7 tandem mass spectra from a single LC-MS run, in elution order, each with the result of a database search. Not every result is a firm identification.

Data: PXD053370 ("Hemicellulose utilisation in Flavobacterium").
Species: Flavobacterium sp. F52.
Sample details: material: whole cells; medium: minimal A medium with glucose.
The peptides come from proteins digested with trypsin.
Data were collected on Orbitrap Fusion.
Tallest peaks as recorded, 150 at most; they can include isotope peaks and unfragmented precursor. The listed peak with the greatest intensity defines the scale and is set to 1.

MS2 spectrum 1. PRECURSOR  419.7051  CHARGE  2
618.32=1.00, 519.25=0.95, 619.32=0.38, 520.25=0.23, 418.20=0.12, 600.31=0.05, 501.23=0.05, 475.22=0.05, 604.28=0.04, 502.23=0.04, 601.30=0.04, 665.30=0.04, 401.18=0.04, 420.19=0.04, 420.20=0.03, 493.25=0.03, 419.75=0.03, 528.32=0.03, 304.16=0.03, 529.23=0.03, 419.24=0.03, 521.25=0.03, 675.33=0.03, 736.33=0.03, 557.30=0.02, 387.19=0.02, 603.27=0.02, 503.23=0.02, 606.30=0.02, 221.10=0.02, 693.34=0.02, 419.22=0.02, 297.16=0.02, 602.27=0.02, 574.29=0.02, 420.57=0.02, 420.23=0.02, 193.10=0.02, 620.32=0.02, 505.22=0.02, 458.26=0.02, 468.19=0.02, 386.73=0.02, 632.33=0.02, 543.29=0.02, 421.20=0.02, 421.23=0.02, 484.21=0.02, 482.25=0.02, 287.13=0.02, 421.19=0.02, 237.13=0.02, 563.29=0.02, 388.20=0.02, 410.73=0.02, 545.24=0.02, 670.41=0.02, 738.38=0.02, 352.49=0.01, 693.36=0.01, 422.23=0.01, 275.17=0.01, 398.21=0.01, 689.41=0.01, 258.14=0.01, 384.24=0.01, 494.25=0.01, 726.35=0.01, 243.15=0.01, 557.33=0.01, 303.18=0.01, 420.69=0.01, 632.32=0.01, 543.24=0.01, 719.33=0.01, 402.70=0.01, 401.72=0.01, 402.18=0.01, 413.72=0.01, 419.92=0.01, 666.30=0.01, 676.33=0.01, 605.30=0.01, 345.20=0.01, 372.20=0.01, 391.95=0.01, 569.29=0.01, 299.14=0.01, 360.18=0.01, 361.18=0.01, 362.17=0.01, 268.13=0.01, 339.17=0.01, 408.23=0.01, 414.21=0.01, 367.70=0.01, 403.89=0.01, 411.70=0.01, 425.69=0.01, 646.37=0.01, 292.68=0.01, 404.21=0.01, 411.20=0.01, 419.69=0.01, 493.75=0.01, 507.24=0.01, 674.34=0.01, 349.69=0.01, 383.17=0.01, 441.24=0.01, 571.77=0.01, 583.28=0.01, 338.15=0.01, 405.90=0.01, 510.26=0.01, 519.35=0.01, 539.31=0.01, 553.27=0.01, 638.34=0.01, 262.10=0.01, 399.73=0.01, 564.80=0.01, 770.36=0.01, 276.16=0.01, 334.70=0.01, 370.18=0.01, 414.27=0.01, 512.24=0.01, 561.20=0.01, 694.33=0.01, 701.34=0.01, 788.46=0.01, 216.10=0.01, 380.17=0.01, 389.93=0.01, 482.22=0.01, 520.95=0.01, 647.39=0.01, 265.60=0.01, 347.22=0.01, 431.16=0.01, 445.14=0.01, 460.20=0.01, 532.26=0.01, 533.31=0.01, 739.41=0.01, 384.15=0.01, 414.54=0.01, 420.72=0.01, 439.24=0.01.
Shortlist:
1. GYVTNER (prob. 0.55)
2. something else (prob. 0.45)
Fragment ions: 216.10 [internal TN], 221.10 [b2], 287.13 [y2-17], 304.16 [y2], 401.18 [y3-17], 402.18 [y3-17 iso1], 411.20 [precursor-17^2], 411.70 [precursor-17^2 iso1], 501.23 [y4-18], 502.23 [y4-17], 503.23 [y4-17 iso1], 519.25 [y4], 520.25 [y4 iso1], 521.25 [y4 iso2], 600.31 [y5-18], 601.30 [y5-17], 618.32 [y5], 619.32 [y5 iso1]

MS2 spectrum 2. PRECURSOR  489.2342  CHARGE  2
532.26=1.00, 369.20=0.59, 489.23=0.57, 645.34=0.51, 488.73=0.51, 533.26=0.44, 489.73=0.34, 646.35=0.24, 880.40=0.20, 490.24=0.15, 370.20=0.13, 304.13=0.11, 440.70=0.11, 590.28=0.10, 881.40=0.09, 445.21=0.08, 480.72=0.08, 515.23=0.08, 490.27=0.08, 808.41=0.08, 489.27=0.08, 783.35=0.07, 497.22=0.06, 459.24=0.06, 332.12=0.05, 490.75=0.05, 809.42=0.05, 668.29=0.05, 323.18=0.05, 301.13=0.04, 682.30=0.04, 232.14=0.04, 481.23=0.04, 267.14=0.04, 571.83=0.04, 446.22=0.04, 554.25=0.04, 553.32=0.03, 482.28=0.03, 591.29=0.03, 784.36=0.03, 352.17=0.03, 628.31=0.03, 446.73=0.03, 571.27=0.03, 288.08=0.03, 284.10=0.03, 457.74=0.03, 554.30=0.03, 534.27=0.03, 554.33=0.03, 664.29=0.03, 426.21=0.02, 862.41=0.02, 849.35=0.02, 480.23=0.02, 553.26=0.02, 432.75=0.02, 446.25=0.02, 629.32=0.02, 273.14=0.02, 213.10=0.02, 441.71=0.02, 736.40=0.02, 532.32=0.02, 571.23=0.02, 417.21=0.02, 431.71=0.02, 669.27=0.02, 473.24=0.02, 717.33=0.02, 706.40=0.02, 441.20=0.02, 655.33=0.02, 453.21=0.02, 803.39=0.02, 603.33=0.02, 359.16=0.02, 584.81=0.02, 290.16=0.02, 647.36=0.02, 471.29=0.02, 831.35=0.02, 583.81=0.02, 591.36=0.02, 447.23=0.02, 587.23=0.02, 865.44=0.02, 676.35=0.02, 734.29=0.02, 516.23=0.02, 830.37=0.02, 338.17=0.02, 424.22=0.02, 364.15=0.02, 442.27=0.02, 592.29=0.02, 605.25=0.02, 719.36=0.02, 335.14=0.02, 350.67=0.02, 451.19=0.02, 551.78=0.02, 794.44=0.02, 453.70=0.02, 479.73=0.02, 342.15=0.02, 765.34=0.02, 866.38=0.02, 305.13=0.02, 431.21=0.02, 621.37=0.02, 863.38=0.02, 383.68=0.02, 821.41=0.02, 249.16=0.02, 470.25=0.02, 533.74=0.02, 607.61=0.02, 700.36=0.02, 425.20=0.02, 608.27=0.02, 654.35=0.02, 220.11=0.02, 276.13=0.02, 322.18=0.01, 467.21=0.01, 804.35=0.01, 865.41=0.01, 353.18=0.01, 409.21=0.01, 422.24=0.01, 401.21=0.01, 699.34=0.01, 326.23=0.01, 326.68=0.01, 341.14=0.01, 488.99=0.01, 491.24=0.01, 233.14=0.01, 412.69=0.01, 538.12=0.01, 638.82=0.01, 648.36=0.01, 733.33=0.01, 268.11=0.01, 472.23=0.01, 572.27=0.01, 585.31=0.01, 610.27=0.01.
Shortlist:
1. LYFEDYK (prob. 0.90)
Formula: C48H64N8O14; Precursor error: -0.4 ppm; Share of listed intensity explained: 16%
Fragment ions: 249.16 [a2], 424.22 [b3], 425.20 [y3], 480.72 [precursor-17^2], 489.23 [precursor^2], 489.73 [precursor^2 iso1], 490.24 [precursor^2 iso2], 553.26 [b4], 554.25 [y4], 668.29 [b5], 831.35 [b6]

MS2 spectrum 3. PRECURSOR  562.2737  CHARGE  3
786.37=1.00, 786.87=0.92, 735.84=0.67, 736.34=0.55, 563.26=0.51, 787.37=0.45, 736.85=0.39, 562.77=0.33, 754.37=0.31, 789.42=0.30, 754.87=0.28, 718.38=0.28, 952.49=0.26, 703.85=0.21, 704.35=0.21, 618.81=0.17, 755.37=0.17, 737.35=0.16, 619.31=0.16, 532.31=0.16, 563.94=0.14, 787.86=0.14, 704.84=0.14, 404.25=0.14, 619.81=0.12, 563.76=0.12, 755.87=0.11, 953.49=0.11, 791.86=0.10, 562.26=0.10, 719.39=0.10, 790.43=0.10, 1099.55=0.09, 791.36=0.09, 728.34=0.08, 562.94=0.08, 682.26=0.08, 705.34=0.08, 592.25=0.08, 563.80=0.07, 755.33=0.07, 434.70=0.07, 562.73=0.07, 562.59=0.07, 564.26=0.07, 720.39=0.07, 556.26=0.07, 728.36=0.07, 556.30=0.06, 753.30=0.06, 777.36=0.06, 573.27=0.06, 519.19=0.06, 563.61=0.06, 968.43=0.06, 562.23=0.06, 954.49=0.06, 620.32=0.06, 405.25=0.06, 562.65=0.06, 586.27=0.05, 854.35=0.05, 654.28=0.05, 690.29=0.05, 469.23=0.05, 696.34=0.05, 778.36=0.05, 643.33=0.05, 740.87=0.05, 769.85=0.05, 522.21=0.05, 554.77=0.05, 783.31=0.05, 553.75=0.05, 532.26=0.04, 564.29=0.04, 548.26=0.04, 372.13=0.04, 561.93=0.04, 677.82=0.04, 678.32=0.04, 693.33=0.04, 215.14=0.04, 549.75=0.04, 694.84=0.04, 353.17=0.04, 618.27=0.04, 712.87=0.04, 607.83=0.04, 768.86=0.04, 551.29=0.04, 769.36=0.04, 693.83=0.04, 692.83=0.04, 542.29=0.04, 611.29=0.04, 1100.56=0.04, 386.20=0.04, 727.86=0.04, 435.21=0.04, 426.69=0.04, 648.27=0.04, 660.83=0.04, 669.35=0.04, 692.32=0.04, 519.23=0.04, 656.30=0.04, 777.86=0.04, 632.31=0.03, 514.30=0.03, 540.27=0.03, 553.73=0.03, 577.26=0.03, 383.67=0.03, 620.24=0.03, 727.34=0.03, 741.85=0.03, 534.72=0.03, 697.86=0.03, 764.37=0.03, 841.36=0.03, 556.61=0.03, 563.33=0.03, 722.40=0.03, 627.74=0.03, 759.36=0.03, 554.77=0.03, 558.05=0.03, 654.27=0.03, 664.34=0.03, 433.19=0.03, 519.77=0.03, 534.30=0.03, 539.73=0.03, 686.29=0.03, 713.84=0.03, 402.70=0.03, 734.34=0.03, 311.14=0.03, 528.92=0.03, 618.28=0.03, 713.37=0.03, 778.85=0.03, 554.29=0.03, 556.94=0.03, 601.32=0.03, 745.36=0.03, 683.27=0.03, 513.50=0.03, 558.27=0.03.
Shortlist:
1. LTSM(+15.99)HFYAWQSGLK (prob. 0.99)
Formula: C78H113N19O21S; Precursor error: -5.1 ppm; Share of listed intensity explained: 59%
Fragment ions: 372.13 [internal SM(+15.99)H], 386.20 [internal QSGL], 404.25 [y4], 405.25 [y4 iso1], 514.30 [y5-18], 519.23 [internal HFYA], 532.31 [y5], 556.26 [precursor-18^3], 556.61 [precursor-17^3], 556.94 [precursor-17^3 iso1], 577.26 [b9^2], 586.27 [b5], 618.81 [y10^2], 619.31 [y10^2 iso1], 619.81 [y10^2 iso2], 620.32 [y10^2 iso3], 692.32 [y11^2], 703.85 [y12-64^2], 704.35 [y12-64^2 iso1], 704.84 [y12-64^2 iso2], 705.34 [y12-64^2 iso3], 718.38 [y6], 727.34 [y12-17^2], 735.84 [y12^2], 736.34 [y12^2 iso1], 736.85 [y12^2 iso2], 737.35 [y12^2 iso3], 754.37 [y13-64^2], 754.87 [y13-64^2 iso1], 755.37 [y13-64^2 iso2], 755.87 [y13-64^2 iso3], 769.85 [b13^2], 777.36 [y13-18^2], 777.86 [y13-18^2 iso1], 786.37 [y13^2], 786.87 [y13^2 iso1], 787.37 [y13^2 iso2], 787.86 [y13^2 iso3], 789.42 [y7], 952.49 [y8], 953.49 [y8 iso1], 954.49 [y8 iso2], 1099.55 [y9], 1100.56 [y9 iso1]

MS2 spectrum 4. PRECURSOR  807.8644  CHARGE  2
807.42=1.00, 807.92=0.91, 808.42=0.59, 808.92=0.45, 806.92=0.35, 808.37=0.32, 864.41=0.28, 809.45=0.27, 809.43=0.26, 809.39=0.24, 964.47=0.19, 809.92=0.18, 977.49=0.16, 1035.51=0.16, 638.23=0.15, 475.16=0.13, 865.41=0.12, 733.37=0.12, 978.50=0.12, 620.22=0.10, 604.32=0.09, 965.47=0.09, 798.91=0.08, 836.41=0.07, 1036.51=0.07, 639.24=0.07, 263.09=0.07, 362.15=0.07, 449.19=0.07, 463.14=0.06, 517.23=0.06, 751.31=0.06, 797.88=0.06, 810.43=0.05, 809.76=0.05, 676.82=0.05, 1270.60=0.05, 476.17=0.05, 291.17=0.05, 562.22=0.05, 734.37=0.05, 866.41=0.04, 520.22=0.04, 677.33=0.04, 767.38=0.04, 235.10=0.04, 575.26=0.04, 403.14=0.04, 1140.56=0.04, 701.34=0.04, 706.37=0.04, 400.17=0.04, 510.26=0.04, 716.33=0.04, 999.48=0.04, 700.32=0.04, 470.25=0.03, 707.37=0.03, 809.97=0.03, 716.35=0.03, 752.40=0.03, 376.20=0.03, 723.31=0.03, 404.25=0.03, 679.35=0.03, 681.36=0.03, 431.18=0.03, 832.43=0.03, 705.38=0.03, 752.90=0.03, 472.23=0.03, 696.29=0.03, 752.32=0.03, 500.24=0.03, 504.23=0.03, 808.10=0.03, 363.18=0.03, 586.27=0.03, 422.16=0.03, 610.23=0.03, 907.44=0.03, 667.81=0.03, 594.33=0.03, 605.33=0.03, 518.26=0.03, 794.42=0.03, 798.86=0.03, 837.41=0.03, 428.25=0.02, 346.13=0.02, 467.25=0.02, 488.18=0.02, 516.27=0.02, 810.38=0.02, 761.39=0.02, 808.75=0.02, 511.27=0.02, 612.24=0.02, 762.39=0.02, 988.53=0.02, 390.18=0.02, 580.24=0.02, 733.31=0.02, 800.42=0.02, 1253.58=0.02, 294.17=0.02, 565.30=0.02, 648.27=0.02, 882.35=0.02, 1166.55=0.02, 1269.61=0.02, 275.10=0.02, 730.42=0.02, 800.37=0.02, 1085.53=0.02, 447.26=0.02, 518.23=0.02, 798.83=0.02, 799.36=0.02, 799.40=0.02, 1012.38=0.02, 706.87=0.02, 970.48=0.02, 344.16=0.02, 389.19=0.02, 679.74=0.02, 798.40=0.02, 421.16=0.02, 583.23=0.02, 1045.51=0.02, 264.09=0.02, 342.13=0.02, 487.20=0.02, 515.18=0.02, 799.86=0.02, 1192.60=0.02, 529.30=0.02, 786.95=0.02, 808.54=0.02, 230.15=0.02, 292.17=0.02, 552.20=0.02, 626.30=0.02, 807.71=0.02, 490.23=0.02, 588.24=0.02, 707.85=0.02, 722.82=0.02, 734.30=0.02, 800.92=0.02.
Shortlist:
1. SEEEYIMEEAIGSK (prob. 0.75)
2. SEEEYLMEEAIGSK (prob. 0.25)
The sequence fits with Ile and with Leu.
Fragment ions (top candidate): 291.17 [y3], 292.17 [y3 iso1], 346.13 [b3], 404.25 [y4], 422.16 [internal EEY], 475.16 [b4], 476.17 [b4 iso1], 604.32 [y6], 605.33 [y6 iso1], 610.23 [a5], 620.22 [b5-18], 626.30 [y11-18^2], 638.23 [b5], 639.24 [b5 iso1], 716.35 [y7-17], 733.31 [b6-18], 733.37 [y7], 734.37 [y7 iso1], 751.31 [b6], 752.32 [b6 iso1], 798.86 [precursor-18^2], 799.36 [precursor-18^2 iso1], 799.86 [precursor-18^2 iso2], 864.41 [y8], 865.41 [y8 iso1], 866.41 [y8 iso2], 882.35 [b7], 977.49 [y9], 978.50 [y9 iso1], 1140.56 [y10], 1269.61 [y11]

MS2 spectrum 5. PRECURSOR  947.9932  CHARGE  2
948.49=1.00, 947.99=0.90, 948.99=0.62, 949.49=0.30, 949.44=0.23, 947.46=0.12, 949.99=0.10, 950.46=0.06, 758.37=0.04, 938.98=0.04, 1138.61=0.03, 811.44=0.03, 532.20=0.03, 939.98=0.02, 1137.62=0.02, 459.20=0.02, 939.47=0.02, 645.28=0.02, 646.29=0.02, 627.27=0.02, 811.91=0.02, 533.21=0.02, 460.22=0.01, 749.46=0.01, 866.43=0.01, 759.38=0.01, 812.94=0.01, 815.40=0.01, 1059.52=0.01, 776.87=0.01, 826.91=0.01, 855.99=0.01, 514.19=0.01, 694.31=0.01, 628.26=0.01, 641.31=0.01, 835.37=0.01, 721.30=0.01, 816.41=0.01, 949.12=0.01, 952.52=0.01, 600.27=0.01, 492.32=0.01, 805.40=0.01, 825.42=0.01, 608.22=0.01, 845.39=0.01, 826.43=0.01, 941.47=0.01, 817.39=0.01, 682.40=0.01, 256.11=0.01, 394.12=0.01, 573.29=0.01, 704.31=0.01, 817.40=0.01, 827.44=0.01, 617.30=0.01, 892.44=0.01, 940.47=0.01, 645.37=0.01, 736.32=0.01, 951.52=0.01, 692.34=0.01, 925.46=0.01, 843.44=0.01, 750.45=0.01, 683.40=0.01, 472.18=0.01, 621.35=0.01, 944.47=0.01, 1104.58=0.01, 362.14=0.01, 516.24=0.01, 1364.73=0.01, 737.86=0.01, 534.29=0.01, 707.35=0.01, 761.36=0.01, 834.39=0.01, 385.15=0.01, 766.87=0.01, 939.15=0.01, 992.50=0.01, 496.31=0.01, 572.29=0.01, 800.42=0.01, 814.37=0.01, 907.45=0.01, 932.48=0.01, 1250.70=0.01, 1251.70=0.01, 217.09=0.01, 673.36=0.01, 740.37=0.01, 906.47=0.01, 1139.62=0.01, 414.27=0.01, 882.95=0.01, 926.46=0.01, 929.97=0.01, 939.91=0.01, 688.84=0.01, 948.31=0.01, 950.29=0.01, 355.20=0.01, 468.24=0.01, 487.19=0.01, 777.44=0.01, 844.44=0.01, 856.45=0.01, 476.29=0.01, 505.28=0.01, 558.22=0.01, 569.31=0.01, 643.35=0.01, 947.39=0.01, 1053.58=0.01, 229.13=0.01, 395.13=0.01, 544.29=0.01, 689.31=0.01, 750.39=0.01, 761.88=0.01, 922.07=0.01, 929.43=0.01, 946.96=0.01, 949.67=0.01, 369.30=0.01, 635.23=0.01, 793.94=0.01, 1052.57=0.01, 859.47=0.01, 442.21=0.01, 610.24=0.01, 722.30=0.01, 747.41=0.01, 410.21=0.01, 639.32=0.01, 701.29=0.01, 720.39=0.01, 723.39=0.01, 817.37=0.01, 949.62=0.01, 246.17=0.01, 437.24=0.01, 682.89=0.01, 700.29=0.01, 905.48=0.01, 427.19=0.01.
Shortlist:
1. WSEEIISLSDDKFVVK (prob. 0.90)
Formula: C87H135N19O28; Precursor error: -0.3 ppm; Share of listed intensity explained: 70%
Fragment ions: 256.11 [b2-18], 385.15 [b3-18], 492.32 [y4], 514.19 [b4-18], 532.20 [b4], 533.21 [b4 iso1], 569.31 [y10^2], 627.27 [b5-18], 645.28 [b5], 682.40 [y12^2], 740.37 [b6-18], 758.37 [b6], 766.87 [b13-18^2], 811.44 [y14^2], 817.40 [a7], 825.42 [b14^2], 845.39 [b7], 866.43 [b15-17^2], 938.98 [precursor-18^2], 947.99 [precursor^2], 948.49 [precursor^2 iso1], 948.99 [precursor^2 iso2], 949.49 [precursor^2 iso3], 1137.62 [y10], 1138.61 [y10 iso1], 1139.62 [y10 iso2], 1250.70 [y11], 1251.70 [y11 iso1]

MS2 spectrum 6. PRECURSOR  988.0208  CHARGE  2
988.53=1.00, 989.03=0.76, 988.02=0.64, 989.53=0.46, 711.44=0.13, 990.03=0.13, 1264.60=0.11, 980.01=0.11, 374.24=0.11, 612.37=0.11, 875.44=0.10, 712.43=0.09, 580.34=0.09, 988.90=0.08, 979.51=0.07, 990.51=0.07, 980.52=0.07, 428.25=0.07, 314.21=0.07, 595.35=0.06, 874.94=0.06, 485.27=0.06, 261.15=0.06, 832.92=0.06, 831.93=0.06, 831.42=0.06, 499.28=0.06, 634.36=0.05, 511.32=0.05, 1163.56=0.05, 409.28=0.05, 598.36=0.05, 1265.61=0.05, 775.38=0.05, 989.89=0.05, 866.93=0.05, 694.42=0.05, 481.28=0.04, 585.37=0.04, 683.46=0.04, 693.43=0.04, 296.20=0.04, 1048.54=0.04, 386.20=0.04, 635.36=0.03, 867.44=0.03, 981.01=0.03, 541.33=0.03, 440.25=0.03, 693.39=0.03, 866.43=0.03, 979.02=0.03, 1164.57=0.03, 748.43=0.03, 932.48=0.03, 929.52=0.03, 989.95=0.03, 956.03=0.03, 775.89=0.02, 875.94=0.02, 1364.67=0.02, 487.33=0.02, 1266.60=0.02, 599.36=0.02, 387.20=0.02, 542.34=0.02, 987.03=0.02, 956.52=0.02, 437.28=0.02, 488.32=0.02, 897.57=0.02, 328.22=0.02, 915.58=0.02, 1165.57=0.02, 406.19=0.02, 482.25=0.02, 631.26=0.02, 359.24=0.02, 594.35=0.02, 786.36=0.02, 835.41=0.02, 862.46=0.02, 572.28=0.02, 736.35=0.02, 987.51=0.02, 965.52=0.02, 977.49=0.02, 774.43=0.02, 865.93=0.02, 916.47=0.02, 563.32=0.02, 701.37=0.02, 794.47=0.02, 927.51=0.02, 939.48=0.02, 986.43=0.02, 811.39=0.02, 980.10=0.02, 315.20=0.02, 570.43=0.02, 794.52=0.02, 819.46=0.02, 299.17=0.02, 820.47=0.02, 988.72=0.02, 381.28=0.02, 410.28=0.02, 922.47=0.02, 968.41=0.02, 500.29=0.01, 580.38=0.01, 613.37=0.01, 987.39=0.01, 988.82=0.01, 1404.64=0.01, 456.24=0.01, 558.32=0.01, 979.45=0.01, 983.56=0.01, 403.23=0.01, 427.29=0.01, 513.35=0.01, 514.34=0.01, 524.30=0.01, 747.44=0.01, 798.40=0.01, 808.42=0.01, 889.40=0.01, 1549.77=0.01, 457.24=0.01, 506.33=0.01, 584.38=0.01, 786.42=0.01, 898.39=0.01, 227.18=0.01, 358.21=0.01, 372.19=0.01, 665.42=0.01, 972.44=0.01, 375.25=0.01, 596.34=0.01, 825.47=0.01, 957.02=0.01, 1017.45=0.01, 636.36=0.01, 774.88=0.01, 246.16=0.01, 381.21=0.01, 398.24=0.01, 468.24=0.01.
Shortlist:
1. LISINAVTDADDLM(+15.99)IINK (prob. 0.99)
Formula: C85H147N21O30S; Precursor error: -3.7 ppm; Share of listed intensity explained: 52%
Fragment ions: 227.18 [b2], 261.15 [y2], 296.20 [b3-18], 299.17 [internal INA], 314.21 [b3], 374.24 [y3], 386.20 [internal SINA], 409.28 [b4-18], 410.28 [b4-18 iso1], 427.29 [b4], 524.30 [b5-17], 541.33 [b5], 584.38 [a6], 594.35 [b6-18], 595.35 [b6-17], 612.37 [b6], 613.37 [b6 iso1], 634.36 [y5], 635.36 [y5 iso1], 636.36 [y5 iso2], 693.43 [b7-18], 694.42 [b7-17], 711.44 [b7], 712.43 [b7 iso1], 747.44 [y6], 774.88 [y14^2], 794.47 [b8-18], 831.42 [y15^2], 831.93 [y15^2 iso1], 862.46 [y7], 865.93 [y16-18^2], 866.43 [y16-17^2], 866.93 [y16-17^2 iso1], 867.44 [y16-17^2 iso2], 874.94 [y16^2], 875.44 [y16^2 iso1], 875.94 [y16^2 iso2], 922.47 [y17-18^2], 927.51 [b9], 977.49 [y8], 979.02 [precursor-18^2], 979.51 [precursor-17^2], 980.01 [precursor-17^2 iso1], 980.52 [precursor-17^2 iso2], 981.01 [precursor-17^2 iso3], 988.02 [precursor^2], 988.53 [precursor^2 iso1], 1048.54 [y9], 1163.56 [y10], 1164.57 [y10 iso1], 1165.57 [y10 iso2], 1264.60 [y11], 1265.61 [y11 iso1], 1266.60 [y11 iso2]

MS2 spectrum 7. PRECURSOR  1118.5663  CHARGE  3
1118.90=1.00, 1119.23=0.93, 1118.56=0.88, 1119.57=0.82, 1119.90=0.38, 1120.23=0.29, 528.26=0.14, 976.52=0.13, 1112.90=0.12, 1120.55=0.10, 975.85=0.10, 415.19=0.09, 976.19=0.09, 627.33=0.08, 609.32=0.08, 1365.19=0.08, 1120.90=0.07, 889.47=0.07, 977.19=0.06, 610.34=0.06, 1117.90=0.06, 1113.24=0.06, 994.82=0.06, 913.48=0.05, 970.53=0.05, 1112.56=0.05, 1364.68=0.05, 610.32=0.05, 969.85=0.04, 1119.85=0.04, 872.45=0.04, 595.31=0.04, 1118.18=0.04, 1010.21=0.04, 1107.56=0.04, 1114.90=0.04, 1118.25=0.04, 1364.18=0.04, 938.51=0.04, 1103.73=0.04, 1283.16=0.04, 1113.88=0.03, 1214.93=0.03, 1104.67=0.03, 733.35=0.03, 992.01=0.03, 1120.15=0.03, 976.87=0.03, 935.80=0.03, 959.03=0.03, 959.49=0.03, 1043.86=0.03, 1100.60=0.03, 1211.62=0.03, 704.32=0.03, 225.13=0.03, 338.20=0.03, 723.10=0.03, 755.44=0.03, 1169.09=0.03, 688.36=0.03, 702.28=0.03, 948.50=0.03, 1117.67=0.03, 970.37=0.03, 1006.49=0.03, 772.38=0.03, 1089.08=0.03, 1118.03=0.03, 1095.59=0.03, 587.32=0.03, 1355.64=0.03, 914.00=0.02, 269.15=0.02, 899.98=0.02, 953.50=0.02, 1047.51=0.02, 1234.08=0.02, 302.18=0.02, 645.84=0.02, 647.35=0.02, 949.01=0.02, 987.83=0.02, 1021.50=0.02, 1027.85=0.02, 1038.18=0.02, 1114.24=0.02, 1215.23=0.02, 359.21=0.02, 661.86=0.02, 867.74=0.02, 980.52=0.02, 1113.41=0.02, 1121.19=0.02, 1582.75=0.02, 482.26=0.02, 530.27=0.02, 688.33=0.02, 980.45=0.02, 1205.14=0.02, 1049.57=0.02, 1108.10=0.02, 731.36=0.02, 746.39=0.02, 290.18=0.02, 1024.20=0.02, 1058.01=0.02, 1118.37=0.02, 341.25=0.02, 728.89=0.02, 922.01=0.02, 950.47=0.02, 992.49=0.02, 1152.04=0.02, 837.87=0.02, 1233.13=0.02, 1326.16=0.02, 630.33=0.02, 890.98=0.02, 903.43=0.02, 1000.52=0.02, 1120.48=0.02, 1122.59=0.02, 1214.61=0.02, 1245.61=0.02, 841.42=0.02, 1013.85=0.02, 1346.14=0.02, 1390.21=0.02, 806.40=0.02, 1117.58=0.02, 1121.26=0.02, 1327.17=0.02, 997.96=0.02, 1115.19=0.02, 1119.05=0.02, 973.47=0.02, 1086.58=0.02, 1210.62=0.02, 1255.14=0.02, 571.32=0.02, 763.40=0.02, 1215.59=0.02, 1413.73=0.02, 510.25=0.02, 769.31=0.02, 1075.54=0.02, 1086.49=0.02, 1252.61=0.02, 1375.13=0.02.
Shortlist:
1. ELGDIVYVEVETLDQTLDKDEVFGTVEAVK (prob. 0.60)
2. something else (prob. 0.40)
Fragment ions: 225.13 [b2-18], 415.19 [b4], 510.25 [b5-18], 528.26 [b5], 609.32 [b6-18], 610.32 [b6-18 iso1], 627.33 [b6], 772.38 [b7-18], 889.47 [b8], 1000.52 [b9-18], 1112.56 [precursor-18^3], 1112.90 [precursor-17^3], 1113.24 [precursor-17^3 iso1], 1118.56 [precursor^3], 1118.90 [precursor^3 iso1], 1119.23 [precursor^3 iso2], 1119.57 [precursor^3 iso3], 1233.13 [y22^2], 1252.61 [b22^2], 1326.16 [b23^2], 1346.14 [b24-17^2], 1364.18 [y24^2], 1364.68 [y24^2 iso1], 1365.19 [y24^2 iso2], 1413.73 [y25^2]